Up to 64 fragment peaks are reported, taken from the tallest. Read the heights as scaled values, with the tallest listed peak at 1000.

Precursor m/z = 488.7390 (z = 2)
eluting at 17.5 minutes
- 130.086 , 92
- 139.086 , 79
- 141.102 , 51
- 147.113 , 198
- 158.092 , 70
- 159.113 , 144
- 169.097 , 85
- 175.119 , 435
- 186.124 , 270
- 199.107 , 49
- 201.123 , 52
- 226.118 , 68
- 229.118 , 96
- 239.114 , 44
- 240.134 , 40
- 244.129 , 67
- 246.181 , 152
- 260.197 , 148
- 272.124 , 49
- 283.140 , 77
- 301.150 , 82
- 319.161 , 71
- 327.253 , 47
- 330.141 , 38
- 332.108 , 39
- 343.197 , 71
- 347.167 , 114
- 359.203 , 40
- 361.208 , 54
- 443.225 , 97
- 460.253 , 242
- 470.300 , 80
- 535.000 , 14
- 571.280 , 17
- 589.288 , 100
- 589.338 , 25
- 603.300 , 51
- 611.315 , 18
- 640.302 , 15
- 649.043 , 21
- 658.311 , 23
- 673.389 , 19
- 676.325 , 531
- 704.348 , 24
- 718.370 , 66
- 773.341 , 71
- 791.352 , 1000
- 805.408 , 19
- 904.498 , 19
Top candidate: GKDSELGDR - very high
PTMs: none
Monoisotopic mass: 975.4621 Da
Error: +1.3 ppm
Share of listed intensity explained: 64%
Cleavages seen: 6 of 8
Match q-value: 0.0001
Precursor neutral mass: 975.463 Da
Fragment assignments:
- 175.119: y1
- 347.167: y3
- 460.253: y4
- 589.288: y5
- 676.325: y6
- 791.352: y7
- 186.124: b2
- 301.150: b3
- 158.092: y1-NH3
- 330.141: y3-NH3
- 443.225: y4-NH3
- 571.280: y5-H2O
- 658.311: y6-H2O
- 773.341: y7-H2O
- 169.097: b2-NH3
- 283.140: b3-H2O
- 244.129: internal KD
- 332.108: internal DSE

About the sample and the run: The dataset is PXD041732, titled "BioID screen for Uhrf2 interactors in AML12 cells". Source organism: Mus musculus. Sample conditions: strain: AML12; material: hepatocyte cell line cells; genotype: doxycycline-inducible Uhrf2-BioID; treatment: doxycycline + MG-132; dose: doxycycline 10 ug/ml, MG-132 5 uM; medium: DMEM, 10% FBS, 1% penicillin/streptomycin, 50 uM biotin; extract: streptavidin pull-down of biotinylated proteins. Enzymatic digestion was performed using trypsin. Instrument: Q Exactive HF.